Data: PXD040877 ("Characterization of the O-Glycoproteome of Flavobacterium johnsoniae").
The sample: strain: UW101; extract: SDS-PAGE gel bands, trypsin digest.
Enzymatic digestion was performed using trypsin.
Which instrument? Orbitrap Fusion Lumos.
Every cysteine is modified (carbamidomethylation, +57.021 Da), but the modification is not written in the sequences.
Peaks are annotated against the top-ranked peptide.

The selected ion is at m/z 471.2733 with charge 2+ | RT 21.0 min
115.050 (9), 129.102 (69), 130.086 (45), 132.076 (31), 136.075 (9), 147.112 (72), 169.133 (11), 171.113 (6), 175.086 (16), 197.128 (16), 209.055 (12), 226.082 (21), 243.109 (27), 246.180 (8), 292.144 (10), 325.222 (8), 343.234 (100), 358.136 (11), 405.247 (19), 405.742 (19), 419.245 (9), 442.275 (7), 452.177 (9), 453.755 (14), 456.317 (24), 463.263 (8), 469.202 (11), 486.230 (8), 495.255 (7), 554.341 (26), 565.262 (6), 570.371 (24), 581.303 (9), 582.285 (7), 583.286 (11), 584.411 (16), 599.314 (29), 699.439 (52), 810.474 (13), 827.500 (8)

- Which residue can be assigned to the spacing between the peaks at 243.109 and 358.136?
  Gap of 115.027 observed, consistent with residue mass 115.027 for aspartate (D).

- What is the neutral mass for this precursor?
  By the relation M = (m/z − 1.00728) × 2, M is 940.532 Da.

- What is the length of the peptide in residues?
  8 residues.

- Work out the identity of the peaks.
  {"147.112": "y1 +K", "246.180": "y2 +V", "343.234": "y3 +P", "456.317": "y4 +L", "584.411": "y5 +K", "699.439": "y6 +D", "827.500": "y7 +Q", "243.109": "b2 +NQ", "358.136": "b3 +D", "486.230": "b4 +K", "599.314": "b5 +L", "129.102": "y1-H2O", "130.086": "y1-NH3", "325.222": "y3-H2O", "810.474": "y7-NH3", "405.247": "y7-H2O^2+", "405.742": "y7-NH3^2+", "226.082": "b2-NH3", "469.202": "b4-NH3", "581.303": "b5-H2O", "582.285": "b5-NH3", "169.133": "internal-PV-CO", "197.128": "internal-PV"}

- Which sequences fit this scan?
  NQDKLPVK
Probability: 0.99

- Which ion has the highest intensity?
  m/z 343.234 = y3; the last 3 residues (PVK), charge 1+.